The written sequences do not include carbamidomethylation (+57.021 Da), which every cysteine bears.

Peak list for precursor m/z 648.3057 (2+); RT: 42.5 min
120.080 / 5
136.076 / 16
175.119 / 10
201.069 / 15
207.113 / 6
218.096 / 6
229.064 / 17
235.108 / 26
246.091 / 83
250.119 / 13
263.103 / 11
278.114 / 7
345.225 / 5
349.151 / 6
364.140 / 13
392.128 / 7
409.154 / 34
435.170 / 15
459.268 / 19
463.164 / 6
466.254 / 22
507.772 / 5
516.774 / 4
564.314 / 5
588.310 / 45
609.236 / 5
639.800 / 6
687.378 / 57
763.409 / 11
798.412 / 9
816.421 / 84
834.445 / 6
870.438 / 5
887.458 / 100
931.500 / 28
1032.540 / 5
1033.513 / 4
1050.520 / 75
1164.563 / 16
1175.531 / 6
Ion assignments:
175.119 → y1
345.225 → y3
459.268 → y4
588.310 → y5
687.378 → y6
816.421 → y7
887.458 → y8
1050.520 → y9
1164.563 → y10
246.091 → b2
409.154 → b3
609.236 → b5
798.412 → y7-H2O
870.438 → y8-NH3
229.064 → b2-NH3
392.128 → b3-NH3
463.164 → b4-NH3
218.096 → a2
207.113 → int. YA-CO
235.108 → int. YA
250.119 → int. NY-CO
278.114 → int. NY
349.151 → int. NYA
136.076 → immonium Y
Candidates, best first:
1. MNYAEVENGIR (very strong)
Modified residues: none
Formula: C54H86N16O19S
Theoretical neutral mass: 1294.5976 Da
Mass error: -0.6 ppm
Matched intensity: 80%
Bond coverage: 9 of 10
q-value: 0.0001
Observed mass: 1294.597 Da
Order taken from the database: G9-I10

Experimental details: The proteins were cleaved with trypsin. The spectra come from LTQ Orbitrap, and fragmentation was by HCD.